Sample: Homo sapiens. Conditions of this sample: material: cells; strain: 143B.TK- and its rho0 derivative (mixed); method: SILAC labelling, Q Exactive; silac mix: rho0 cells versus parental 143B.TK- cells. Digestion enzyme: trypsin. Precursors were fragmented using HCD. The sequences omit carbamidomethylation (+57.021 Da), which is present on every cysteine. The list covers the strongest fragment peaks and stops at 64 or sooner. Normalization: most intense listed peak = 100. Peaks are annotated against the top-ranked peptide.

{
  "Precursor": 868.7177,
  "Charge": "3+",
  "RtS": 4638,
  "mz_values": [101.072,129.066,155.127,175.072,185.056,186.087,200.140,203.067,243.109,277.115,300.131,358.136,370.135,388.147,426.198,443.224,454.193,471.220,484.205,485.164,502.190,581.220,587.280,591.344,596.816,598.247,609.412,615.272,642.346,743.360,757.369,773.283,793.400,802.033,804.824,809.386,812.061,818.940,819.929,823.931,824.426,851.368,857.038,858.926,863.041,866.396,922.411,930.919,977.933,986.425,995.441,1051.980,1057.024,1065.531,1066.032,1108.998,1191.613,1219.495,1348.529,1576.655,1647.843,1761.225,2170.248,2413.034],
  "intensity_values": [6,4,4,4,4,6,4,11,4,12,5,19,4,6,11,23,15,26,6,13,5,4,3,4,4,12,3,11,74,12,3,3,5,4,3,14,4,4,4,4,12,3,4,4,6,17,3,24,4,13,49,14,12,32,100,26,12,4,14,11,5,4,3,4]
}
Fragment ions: y6 (642.346), y7 +D (757.369), y14++ (743.360), y16++ +DM (866.396), y17++ +E (930.919), y18++ +E (995.441), y19++ +L (1051.980), y20++ +N (1108.998), b2 +N[Deamidated]S (203.067), b4 +GQ (388.147), b5 +N (502.190), b6 +L (615.272), y17-NH3++ (922.411), y18-H2O++ (986.425), b2-H2O (185.056), b4-H2O (370.135), b5-NH3 (485.164), b6-NH3 (598.247), a2 (175.072), a6 (587.280), precursor-NH3+++ (863.041), internal GQ (186.087), internal KA (200.140), internal QN (243.109), internal GQN (300.131), internal QKAD (443.224), Q immonium (101.072)
Proposed sequence: N[Deamidated]SGQNLEEDMGQSEQKADPPATEK
Probability correct: 90%
Close rivals: none in contention
Share of listed intensity explained: 49%; Cleavages seen: 9 of 23; Order not fixed by the main ion series: N1-S2, G3-Q4, D9-M10, G11-A17, P19-K24